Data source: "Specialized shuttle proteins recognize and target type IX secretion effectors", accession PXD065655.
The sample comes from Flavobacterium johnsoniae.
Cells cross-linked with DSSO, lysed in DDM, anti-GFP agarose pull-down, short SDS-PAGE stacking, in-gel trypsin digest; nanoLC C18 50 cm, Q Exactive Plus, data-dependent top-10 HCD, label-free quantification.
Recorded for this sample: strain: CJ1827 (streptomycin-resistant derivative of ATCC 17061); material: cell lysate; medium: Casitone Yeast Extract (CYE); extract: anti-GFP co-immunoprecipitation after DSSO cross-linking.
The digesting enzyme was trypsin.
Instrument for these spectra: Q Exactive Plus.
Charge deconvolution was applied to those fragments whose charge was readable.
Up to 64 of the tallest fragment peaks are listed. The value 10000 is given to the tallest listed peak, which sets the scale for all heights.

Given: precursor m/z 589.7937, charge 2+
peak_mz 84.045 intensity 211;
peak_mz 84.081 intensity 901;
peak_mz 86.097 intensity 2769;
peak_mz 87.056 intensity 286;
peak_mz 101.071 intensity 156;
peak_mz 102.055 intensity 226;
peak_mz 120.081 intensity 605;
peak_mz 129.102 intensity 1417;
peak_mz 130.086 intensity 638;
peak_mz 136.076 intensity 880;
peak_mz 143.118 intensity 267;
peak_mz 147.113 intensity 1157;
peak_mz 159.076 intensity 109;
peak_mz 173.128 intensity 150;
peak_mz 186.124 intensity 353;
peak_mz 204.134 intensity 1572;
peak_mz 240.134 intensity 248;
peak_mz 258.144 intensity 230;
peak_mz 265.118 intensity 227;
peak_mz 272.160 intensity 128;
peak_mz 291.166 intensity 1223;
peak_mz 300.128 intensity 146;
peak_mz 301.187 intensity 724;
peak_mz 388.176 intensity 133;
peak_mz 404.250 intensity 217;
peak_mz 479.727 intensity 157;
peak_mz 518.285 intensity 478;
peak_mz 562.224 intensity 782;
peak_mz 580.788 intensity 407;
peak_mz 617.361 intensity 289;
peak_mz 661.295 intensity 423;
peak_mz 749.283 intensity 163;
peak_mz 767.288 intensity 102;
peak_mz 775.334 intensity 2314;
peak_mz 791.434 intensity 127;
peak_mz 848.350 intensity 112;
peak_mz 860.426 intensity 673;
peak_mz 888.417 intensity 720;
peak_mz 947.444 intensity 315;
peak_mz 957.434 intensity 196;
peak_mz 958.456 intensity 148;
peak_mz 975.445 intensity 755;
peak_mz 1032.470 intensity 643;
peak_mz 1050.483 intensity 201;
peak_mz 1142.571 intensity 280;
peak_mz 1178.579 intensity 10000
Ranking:
* [Formyl]-DRFDVNISGK [medium]
Fragment assignments: imm(K-17) at 84.081 | imm(L/I) at 86.097 | imm(N) at 87.056 | imm(F) at 120.081 | y(1)-18 at 129.102 | y(1)-17 at 130.086 | y(1) at 147.113 | y(2)-18 at 186.124 | y(2) at 204.134 | internal ISG-18 at 240.134 | internal ISG at 258.144 | y(3) at 291.166 | b(2) at 300.128 | b(6)^2+ at 388.176 | y(4) at 404.250 | y(5) at 518.285 | b(4) at 562.224 | precursor-18^2+ at 580.788 | y(6) at 617.361 | b(5) at 661.295 | b(6) at 775.334 | a(7) at 860.426 | b(7) at 888.417 | b(8)-18 at 957.434 | b(8) at 975.445 | b(9) at 1032.470 | precursor at 1178.579